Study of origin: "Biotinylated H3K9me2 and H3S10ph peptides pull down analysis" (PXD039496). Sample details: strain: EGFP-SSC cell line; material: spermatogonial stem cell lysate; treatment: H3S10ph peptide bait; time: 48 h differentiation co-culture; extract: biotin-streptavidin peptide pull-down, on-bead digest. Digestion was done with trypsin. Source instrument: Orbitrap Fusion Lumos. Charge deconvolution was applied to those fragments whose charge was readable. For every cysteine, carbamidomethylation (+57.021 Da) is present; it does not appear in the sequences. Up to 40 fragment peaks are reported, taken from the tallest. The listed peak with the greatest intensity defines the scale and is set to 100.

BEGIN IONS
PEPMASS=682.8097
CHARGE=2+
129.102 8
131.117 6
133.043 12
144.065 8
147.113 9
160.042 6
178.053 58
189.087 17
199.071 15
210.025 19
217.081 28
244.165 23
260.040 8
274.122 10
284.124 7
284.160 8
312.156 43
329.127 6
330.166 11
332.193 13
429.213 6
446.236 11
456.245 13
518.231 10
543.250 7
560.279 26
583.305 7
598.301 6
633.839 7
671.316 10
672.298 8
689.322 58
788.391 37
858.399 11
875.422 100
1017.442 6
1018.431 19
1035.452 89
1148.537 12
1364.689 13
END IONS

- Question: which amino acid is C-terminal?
  Lysine, K.

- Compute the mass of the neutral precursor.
  Result 1363.605 Da; calc: (m/z − 1.00728) × 2.

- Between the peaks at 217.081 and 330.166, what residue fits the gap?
  The spacing of 113.085 matches leucine or isoleucine (L/I), whose residue mass is 113.084.

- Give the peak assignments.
  147.113	y1 +K
332.193	y3 +GQ
446.236	y4 +N
560.279	y5 +N
689.322	y6 +E
788.391	y7 +V
875.422	y8 +S
1035.452	y9 +C
518.231	y9^2
1148.537	y10 +L
217.081	b2 +DT
330.166	b3 +L
129.102	y1-H2O
429.213	y4-NH3
543.250	y5-NH3
671.316	y6-H2O
672.298	y6-NH3
858.399	y8-NH3
1017.442	y9-H2O
1018.431	y9-NH3
199.071	b2-H2O
312.156	b3-H2O
189.087	a2
274.122	LC internal
133.043	immonium C(cam)

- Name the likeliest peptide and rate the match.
  DTLCSVENNGQK
Confidence: 99%

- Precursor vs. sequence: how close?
  m/z (calc) = 682.8092; error = +0.8 ppm.

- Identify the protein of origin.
  Deoxynucleotidyltransferase terminal-interacting protein 2 (Dnttip2, Q8R2M2), residues 462 to 473.

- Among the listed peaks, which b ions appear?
  b2 and b3.